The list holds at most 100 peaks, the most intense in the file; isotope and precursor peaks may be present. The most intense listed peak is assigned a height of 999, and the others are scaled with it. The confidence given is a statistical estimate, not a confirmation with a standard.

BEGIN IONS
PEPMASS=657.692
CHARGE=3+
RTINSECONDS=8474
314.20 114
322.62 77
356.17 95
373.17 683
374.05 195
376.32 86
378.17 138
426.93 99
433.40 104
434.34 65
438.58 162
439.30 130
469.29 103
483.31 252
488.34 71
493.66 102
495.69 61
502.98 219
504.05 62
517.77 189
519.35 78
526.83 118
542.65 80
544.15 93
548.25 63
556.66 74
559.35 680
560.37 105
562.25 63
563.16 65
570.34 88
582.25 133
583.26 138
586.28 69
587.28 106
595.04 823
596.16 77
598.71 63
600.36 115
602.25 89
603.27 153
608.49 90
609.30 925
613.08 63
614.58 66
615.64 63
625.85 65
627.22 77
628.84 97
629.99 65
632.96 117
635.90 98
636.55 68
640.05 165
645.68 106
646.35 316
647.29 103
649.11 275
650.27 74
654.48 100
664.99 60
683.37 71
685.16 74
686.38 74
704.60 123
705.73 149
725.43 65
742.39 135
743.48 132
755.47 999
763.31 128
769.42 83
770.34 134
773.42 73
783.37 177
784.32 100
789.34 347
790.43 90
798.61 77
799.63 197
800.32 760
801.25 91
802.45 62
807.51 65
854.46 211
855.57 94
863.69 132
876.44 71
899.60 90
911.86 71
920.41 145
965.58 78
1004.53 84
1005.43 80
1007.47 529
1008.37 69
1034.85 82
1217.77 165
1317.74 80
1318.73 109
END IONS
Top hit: (tmt)-AMAEMLQLAEPAIPTR, 90%
Molecular formula: C83[13C]4H148N21[15N]O25S2
Theoretical neutral mass: 1970.0532 Da
Matched intensity: 29%
Bonds covered: 8 of 15
Protein: Uncharacterized protein (PAPYR_8508, A0ABQ8UD73)
Residues: 466-481
Observed mass: 1970.054 Da
Explained peaks: y3-NH3 356.17, y3 373.17, y3 isotope 374.05, y4-NH3 469.29, y10++ 548.25, b8++ 559.35, b9++ 595.04, y6 654.48, b5 763.31, y14++ 770.34, y7 783.37, y7 isotope 784.32, b13++ 800.32, y8 854.46, y8 isotope 855.57, b6 876.44, b7 1004.53, b10 1317.74

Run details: Biological source: Paratrimastix pyriformis. Experimental condition: material: cells; tmt channels: differential centrifugation subcellular fractions (LOPIT). The peptides come from proteins digested with trypsin. Precursors were fragmented using CID; instrument: Orbitrap Fusion. Low-resolution MS/MS; allow 0.5 m/z on fragment masses.